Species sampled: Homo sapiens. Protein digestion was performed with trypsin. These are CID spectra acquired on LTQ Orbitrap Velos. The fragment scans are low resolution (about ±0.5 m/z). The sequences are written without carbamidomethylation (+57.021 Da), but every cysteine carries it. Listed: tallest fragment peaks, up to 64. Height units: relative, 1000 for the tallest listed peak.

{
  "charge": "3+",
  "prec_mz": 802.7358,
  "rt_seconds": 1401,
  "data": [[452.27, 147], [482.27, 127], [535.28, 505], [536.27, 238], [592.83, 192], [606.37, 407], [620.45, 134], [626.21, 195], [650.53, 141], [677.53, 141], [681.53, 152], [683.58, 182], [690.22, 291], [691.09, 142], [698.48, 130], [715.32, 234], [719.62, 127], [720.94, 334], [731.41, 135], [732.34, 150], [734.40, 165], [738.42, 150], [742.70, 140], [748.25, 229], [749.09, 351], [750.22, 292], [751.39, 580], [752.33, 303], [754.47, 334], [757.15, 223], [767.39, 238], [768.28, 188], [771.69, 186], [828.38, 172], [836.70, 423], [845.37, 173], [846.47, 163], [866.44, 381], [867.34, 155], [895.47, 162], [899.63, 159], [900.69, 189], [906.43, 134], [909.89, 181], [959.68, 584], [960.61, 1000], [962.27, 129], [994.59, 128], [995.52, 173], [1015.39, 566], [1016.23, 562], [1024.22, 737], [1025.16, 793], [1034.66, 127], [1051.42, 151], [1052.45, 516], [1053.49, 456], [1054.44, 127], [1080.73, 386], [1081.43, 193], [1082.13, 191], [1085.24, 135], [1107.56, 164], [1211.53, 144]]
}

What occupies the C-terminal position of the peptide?
Lysine (K).

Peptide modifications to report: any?
Yes, modified as follows: a SILAC label on K9, a SILAC label on K12 and a SILAC label on K22.

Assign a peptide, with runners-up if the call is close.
{"GSTIETEQK(+4.03)EDK(+4.03)GEDSEPVTSK(+4.03)": 0.99}

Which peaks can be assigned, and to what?
535.28 [y5], 536.27 [y5 iso1], 592.83 [y11^2], 650.53 [y12^2], 683.58 [y18^3], 690.22 [b19^3 or a7], 734.40 [y7-NH3], 751.39 [y7], 752.33 [y7 iso1], 828.38 [b15^2 or b8-H2O], 845.37 [y15^2], 866.44 [y8], 867.34 [y8 iso1], 909.89 [y16^2], 995.52 [y9], 1034.66 [b19^2], 1052.45 [y10], 1085.24 [b20^2], 1107.56 [b10]

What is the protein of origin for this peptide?
Protein enabled homolog (ENAH, Q8N8S7), residues 462 to 483.

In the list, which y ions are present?
y5, y7, y8, y9, y10, y11, y12, y15, y16 and y18.

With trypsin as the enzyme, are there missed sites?
No missed sites.

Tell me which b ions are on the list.
b10, b19 and b20.